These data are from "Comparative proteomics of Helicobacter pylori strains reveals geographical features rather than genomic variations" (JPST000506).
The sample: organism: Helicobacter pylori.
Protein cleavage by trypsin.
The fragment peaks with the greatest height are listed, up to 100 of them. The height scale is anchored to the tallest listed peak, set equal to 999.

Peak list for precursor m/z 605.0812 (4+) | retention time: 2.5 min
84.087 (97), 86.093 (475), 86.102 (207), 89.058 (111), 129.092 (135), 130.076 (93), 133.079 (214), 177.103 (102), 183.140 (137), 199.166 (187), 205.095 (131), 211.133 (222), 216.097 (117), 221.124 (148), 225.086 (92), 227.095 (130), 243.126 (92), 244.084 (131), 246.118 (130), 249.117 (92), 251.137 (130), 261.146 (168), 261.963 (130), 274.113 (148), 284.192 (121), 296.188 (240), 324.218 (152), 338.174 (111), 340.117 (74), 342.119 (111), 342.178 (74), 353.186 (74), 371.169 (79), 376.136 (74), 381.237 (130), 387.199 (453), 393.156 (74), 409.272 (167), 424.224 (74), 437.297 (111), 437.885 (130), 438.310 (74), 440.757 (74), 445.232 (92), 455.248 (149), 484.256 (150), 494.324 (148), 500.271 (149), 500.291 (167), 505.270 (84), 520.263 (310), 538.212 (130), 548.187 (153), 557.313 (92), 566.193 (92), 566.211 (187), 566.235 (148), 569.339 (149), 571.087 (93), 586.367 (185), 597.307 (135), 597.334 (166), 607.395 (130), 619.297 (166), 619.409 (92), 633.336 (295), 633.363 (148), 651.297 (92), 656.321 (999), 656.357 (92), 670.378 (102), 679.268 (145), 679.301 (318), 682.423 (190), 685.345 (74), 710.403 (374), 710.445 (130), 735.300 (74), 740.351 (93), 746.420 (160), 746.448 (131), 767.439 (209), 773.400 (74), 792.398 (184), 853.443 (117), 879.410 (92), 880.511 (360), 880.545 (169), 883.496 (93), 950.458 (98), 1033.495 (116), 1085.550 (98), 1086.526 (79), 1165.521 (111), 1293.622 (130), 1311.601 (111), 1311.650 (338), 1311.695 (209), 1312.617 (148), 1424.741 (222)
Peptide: ILC(cam)LPLIGIIPEDSHIISATNK 99%
Modifications: carbamidomethylation on C3 | Chemical formula: C109H185N27O32S | Calculated mass: 2416.3400 Da | Intensity explained: 26% | Bonds covered: 11 of 21 | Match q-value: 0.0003 | Precursor neutral mass: 2416.296 Da | Order not fixed by the main ion series: I1-C3, L6-G8, P11-E12, D13-S14, S18-K22
Matched peaks:
- y5, 520.263
- y6, 633.363
- y7, 746.448
- y8, 883.496
- y10, 1085.550
- y12, 1311.650
- y12^2, 656.321
- y12^3, 437.885
- y13, 1424.741
- b3, 387.199
- b4, 500.291
- b5, 597.334
- b8, 880.545
- y12-18, 1293.622
- int. LC(cam)LP, 484.256
- int. PEDSHI, 679.301